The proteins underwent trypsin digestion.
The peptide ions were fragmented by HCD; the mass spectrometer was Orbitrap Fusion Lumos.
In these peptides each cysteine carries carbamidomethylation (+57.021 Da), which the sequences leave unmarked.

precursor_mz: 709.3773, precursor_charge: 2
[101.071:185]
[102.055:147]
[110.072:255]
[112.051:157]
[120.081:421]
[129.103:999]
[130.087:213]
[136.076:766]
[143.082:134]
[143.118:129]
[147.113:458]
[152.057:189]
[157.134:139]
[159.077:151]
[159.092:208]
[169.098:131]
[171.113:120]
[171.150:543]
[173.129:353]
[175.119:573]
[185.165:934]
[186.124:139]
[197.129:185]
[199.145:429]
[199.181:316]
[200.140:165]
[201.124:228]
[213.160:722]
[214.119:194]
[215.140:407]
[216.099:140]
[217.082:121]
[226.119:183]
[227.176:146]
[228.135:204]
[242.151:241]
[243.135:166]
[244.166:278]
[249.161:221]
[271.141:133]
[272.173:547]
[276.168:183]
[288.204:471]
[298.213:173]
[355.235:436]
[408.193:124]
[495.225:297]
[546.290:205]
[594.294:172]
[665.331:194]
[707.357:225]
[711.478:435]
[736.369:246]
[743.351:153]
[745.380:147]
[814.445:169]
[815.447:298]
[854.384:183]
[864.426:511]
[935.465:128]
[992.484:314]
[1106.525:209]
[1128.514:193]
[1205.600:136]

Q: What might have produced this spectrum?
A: LVVNGAGAAAVSCTK
Confidence: 99%

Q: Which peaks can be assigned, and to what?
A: 129.103 = y1-H2O, 130.087 = y1-NH3, 147.113 = y1, 185.165 = a2, 213.160 = b2, 214.119 = int. AAA, 242.151 = int. AAV, 271.141 = int. VNG, 408.193 = y3, 495.225 = y4, 594.294 = y5, 665.331 = y6, 736.369 = y7, 864.426 = y9, 935.465 = y10, 992.484 = y11, 1106.525 = y12, 1205.600 = y13

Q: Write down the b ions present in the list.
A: b2.

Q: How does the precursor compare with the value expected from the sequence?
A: We calculate m/z 709.3770, so the error is +0.4 ppm.